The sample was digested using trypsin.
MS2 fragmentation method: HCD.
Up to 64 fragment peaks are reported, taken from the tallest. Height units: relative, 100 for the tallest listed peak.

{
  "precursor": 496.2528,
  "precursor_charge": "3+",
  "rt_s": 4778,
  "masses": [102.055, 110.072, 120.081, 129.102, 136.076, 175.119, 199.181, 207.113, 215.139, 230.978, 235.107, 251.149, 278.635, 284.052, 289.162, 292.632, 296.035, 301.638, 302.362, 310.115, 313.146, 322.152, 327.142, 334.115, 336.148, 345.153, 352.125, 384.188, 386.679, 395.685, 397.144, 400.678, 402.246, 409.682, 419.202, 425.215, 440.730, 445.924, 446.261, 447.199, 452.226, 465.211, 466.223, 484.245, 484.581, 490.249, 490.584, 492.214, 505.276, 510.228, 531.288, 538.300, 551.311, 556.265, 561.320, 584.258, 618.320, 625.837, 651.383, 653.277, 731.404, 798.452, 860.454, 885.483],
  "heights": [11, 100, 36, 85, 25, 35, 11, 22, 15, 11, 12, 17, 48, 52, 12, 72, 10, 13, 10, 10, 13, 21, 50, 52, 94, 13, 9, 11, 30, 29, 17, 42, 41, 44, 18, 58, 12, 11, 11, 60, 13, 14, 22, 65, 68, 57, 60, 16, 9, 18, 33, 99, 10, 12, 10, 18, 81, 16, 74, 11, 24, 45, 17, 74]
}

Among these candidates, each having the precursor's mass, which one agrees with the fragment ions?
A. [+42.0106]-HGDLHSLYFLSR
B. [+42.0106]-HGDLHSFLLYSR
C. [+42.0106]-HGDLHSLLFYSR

Option B. b and y ions matched in the spectrum: 8 for A, 11 for B and 9 for C.

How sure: 0.99
Assigned peaks: y1 = 175.119; y3 = 425.215; y4 = 538.300; y5 = 651.383; y6 = 798.452; y7 = 885.483; y10++ = 625.837; b3 = 352.125; b4 = 465.211; b5++ = 301.638; b6++ = 345.153; b3-H2O = 334.115; b4-H2O = 447.199; b5-H2O = 584.258; b5-H2O++ = 292.632; b6-H2O++ = 336.148; b7-H2O++ = 409.682; b8-H2O++ = 466.223; precursor-H2O+++ = 490.249; int. SF-CO = 207.113; int. SF = 235.107; int. LH = 251.149; imm(H) = 110.072; imm(F) = 120.081; imm(Y) = 136.076; precursor-H2O+++ isotope = 490.584